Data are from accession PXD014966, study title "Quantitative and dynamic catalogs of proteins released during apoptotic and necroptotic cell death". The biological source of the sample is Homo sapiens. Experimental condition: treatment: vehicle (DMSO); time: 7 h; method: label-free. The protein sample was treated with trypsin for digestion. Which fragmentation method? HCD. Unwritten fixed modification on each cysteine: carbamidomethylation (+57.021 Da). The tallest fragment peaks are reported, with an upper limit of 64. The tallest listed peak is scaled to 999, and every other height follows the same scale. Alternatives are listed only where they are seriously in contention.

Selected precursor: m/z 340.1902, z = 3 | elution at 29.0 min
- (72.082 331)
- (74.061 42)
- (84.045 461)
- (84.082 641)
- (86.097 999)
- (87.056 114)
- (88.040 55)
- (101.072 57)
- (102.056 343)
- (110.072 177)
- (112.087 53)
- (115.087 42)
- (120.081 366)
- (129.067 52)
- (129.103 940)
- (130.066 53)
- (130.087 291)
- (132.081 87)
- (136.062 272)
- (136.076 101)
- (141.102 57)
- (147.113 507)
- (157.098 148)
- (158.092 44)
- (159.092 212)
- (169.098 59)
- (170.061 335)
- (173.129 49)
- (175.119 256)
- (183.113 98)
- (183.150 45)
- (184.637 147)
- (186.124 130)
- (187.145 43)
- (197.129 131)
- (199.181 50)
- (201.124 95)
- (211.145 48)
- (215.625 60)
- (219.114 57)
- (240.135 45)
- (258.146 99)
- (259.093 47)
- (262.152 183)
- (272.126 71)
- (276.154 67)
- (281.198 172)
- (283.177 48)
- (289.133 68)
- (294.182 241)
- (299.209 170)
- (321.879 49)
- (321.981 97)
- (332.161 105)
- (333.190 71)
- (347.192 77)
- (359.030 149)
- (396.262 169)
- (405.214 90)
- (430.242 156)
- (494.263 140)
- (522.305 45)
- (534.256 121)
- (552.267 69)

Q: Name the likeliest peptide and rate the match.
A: GKLPAEEFK
Est. probability: 99%

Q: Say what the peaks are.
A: imm(L/I) at 86.097, y1-H2O at 129.103, imm(K-NH3) at 84.082, y1 at 147.113, imm(E-H2O) at 84.045, imm(F) at 120.081, imm(E) at 102.056, y1-NH3 at 130.087, y2 at 294.182, b3-H2O at 281.198, b3 at 299.209, b4 at 396.262, b2 at 186.124, y4-H2O at 534.256, y3-H2O at 405.214, y4 at 552.267, b2-NH3 at 169.098, b3-H2O++ at 141.102, y1++ at 74.061

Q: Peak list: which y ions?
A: y1, y2 and y4.

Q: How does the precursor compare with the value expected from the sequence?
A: By calculation the m/z is 340.1904, which means an error of -0.7 ppm.

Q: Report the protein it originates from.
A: Bifunctional polynucleotide phosphatase/kinase (PNKP, Q96T60), residues 225 to 233.

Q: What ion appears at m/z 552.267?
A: m/z 552.267 represents y4, namely the last 4 residues (EEFK), charge 1+.